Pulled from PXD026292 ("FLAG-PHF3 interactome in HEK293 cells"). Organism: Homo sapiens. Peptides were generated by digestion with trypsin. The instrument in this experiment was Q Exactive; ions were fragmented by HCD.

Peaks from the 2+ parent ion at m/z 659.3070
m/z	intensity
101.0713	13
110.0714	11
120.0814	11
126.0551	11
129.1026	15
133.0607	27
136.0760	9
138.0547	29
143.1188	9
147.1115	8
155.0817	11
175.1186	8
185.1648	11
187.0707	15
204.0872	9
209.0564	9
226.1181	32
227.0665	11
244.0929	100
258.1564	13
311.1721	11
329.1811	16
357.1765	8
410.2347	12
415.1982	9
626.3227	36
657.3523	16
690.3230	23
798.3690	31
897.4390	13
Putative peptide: GEGLVGDGPVDM[Oxidation]R (confidence 65%)
Assignments: 175.1186: y1; 187.0707: b2; 244.0929: b3; 258.1564: y2-CH4SO; 329.1811: a4; 357.1765: b4; 626.3227: y6-CH4SO; 690.3230: y6; 798.3690: y8-CH4SO; 897.4390: y9-CH4SO